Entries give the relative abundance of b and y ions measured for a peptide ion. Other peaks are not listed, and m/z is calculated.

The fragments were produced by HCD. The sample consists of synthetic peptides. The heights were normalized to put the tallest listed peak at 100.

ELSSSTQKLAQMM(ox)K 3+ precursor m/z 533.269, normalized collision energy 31
```
147.113 <11> [y1]
243.134 <11> [b2]
294.148 <13> [y2]
425.189 <13> [y3]
433.235 <7> [y7^2]
497.265 <6> [y8^2]
547.788 <26> [y9^2]
553.247 <13> [y4]
591.305 <51> [y10^2]
624.284 <30> [y5]
634.820 <41> [y11^2]
678.336 <100> [y12^2]
726.347 <1> [b13^2]
734.879 <5> [y13^2]
737.368 <17> [y6]
865.463 <8> [y7]
993.522 <2> [y8]
```

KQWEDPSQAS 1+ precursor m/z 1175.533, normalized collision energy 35
```
106.050 <1> [y1]
257.161 <13> [b2]
305.146 <5> [y3]
392.178 <3> [y4]
443.240 <18> [b3]
489.230 <38> [y5]
572.283 <20> [b4]
604.257 <8> [y6]
687.310 <100> [b5]
784.362 <2> [b6]
871.394 <7> [b7]
919.379 <5> [y8]
999.453 <10> [b8]
1070.490 <11> [b9]
```

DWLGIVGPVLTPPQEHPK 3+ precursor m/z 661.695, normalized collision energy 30
```
244.166 <9> [y2]
302.114 <80> [b2]
368.193 <1> [y6^2]
381.224 <5> [y3]
415.198 <10> [b3]
416.719 <22> [y7^2]
467.243 <3> [y8^2]
472.219 <20> [b4]
585.303 <7> [b5]
621.846 <13> [y11^2]
650.356 <13> [y12^2]
684.372 <1> [b6]
699.891 <13> [y13^2]
735.378 <11> [y6]
741.393 <3> [b7]
784.943 <13> [y15^2]
832.431 <100> [y7]
841.485 <6> [y16^2]
933.479 <41> [y8]
937.514 <1> [b9]
1046.563 <18> [y9]
1145.631 <3> [y10]
1242.684 <10> [y11]
1299.706 <10> [y12]
1398.774 <1> [y13]
```

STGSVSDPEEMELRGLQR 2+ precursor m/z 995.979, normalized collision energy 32
```
175.119 <5> [y1]
333.140 <2> [b4]
473.283 <2> [y4]
566.301 <4> [y9^2]
634.268 <1> [b7]
679.348 <100> [y11^2]
742.468 <2> [y6]
1357.689 <2> [y11]
```

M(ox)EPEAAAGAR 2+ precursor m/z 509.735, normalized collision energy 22
```
277.085 <56> [b2]
303.178 <3> [y3]
371.696 <46> [y8^2]
374.215 <4> [y4]
445.252 <6> [y5]
503.181 <2> [b4]
516.289 <5> [y6]
574.218 <2> [b5]
645.255 <2> [b6]
645.331 <1> [y7]
716.292 <1> [b7]
742.384 <100> [y8]
871.427 <2> [y9]
```

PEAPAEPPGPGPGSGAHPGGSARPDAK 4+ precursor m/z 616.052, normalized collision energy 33
```
147.113 <2> [y1]
218.150 <16> [y2]
227.103 <23> [b2]
298.140 <80> [b3]
395.193 <13> [b4]
430.230 <4> [y4]
466.230 <19> [b5]
478.251 <50> [y10^2]
487.911 <16> [y16^3]
506.918 <1> [y17^3]
539.269 <22> [y18^3]
546.781 <4> [y11^2]
558.276 <2> [y19^3]
590.627 <15> [y20^3]
595.272 <94> [b6]
610.810 <4> [y13^2]
622.978 <100> [y21^3]
654.326 <5> [y14^2]
682.837 <10> [y15^2]
692.325 <7> [b7]
731.363 <42> [y16^2]
759.874 <31> [y17^2]
801.421 <6> [y8]
808.400 <35> [y18^2]
836.911 <31> [y19^2]
846.399 <17> [b9]
858.443 <12> [y9]
885.438 <40> [y20^2]
933.964 <5> [y21^2]
955.496 <54> [y10]
1000.473 <2> [b11]
1092.554 <5> [y11]
1220.613 <2> [y13]
```

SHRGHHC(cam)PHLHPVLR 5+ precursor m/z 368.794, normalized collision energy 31
```
175.119 <47> [y1]
191.103 <2> [b3^2]
225.098 <8> [b2]
242.666 <73> [y4^2]
288.143 <6> [b5^2]
288.203 <76> [y2]
311.195 <4> [y5^2]
356.673 <10> [b6^2]
369.499 <2> [b9^3]
381.199 <4> [b3]
387.271 <100> [y3]
422.561 <4> [y10^3]
436.267 <6> [y7^2]
436.688 <18> [b7^2]
438.221 <4> [b4]
452.879 <4> [b11^3]
484.324 <67> [y4]
484.793 <6> [y8^2]
485.215 <6> [b8^2]
553.744 <47> [b9^2]
575.280 <25> [b5]
610.286 <8> [b10^2]
621.383 <16> [y5]
712.339 <12> [b6]
734.467 <8> [y6]
872.369 <6> [b7]
```

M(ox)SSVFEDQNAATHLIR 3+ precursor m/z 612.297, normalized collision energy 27
```
175.119 <7> [y1]
235.075 <36> [b2]
269.677 <2> [y4^2]
288.203 <6> [y2]
320.200 <3> [y5^2]
322.107 <6> [b3]
355.719 <3> [y6^2]
391.238 <3> [y7^2]
401.287 <6> [y3]
421.175 <5> [b4]
448.259 <5> [y8^2]
512.288 <7> [y9^2]
538.346 <9> [y4]
568.244 <3> [b5]
569.802 <20> [y10^2]
634.323 <34> [y11^2]
639.394 <15> [y5]
697.286 <2> [b6]
707.857 <100> [y12^2]
710.431 <23> [y6]
757.392 <33> [y13^2]
781.468 <12> [y7]
800.908 <44> [y14^2]
812.313 <1> [b7]
844.424 <17> [y15^2]
895.511 <13> [y8]
940.372 <2> [b8]
1023.569 <4> [y9]
1054.415 <1> [b9]
1138.596 <4> [y10]
1267.639 <2> [y11]
1414.707 <1> [y12]
```

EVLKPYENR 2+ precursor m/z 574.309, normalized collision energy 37
```
175.119 <6> [y1]
229.118 <20> [b2]
289.162 <14> [y2]
339.664 <5> [y5^2]
403.711 <4> [y6^2]
418.204 <3> [y3]
581.268 <5> [y4]
678.321 <100> [y5]
806.416 <16> [y6]
919.500 <13> [y7]
```